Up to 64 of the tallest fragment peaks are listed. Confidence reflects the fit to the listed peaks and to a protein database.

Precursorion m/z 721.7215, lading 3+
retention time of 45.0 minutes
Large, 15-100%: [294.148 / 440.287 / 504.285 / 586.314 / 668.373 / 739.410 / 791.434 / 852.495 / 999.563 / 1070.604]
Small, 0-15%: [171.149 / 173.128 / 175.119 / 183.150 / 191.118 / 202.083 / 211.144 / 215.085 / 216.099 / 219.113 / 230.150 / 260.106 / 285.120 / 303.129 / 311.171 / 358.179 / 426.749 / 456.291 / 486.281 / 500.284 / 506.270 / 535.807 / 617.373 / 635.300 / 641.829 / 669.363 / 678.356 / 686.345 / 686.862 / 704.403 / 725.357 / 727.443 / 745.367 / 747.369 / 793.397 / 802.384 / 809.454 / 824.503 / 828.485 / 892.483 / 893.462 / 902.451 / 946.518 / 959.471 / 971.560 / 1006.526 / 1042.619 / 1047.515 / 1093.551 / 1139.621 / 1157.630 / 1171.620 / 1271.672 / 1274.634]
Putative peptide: VVTRPDAIFASNTSSIPIM[Oxidation]K
Confidence in the match: 0.99
Error: +1.0 ppm; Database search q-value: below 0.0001
Peaks accounted for: 171.149 [a2]; 183.150 [internal IP-28]; 191.118 [internal FA-28]; 202.083 [internal SN]; 211.144 [internal IP]; 216.099 [internal NT]; 219.113 [internal FA]; 230.150 [y2-64]; 285.120 [internal SNT-18]; 294.148 [y2]; 303.129 [internal SNT]; 358.179 [internal PIM[Oxidation]]; 426.749 [b8^2]; 440.287 [y4-64]; 456.291 [b4]; 500.284 [b9^2]; 504.285 [y4]; 535.807 [b10^2]; 617.373 [y5]; 668.373 [b6]; 678.356 [b13-17^2]; 686.862 [b13^2]; 704.403 [y6]; 739.410 [b7]; 791.434 [y7]; 824.503 [a8]; 828.485 [y8-64]; 852.495 [b8]; 892.483 [y8]; 999.563 [b9]; 1006.526 [y9]; 1070.604 [b10]; 1093.551 [y10]; 1139.621 [b11-18]; 1157.630 [b11]; 1271.672 [b12]

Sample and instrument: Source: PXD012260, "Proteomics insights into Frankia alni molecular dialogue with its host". Organism: Frankia alni ACN14a. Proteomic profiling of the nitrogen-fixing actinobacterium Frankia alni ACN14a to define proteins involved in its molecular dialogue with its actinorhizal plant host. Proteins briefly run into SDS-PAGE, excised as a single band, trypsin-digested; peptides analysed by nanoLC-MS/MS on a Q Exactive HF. The sample: strain: ACN14a. For digestion, trypsin was used.